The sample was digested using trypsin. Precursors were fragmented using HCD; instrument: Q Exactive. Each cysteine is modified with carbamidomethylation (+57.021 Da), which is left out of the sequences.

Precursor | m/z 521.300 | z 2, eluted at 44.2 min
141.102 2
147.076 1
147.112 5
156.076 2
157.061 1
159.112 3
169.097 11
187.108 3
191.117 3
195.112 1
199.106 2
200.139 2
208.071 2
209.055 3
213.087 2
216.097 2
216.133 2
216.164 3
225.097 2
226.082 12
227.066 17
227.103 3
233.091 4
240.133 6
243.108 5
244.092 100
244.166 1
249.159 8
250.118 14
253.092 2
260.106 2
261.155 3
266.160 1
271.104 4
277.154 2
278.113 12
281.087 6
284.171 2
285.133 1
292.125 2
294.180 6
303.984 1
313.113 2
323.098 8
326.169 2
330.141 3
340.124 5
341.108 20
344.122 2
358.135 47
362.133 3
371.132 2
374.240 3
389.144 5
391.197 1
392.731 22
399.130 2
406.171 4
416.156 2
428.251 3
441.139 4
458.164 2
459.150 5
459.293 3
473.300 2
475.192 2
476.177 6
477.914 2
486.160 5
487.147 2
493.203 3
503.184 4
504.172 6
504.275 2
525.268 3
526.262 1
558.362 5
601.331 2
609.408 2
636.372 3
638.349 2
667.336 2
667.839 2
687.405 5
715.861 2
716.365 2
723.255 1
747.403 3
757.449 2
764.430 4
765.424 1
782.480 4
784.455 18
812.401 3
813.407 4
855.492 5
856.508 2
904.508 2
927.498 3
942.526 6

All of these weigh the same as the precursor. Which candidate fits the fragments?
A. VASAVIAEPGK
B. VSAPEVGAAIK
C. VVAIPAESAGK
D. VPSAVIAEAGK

The answer is B, VSAPEVGAAIK.

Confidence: 0.99
Explained peaks: y8^2 392.731, y8 784.455, b2-H2O 169.097, b3-H2O 240.133, y10 942.526, y9 855.492, y6 558.362, y7 687.405, y1 147.112, b2 187.108, y5 459.293, y9^2 428.251, a2 159.112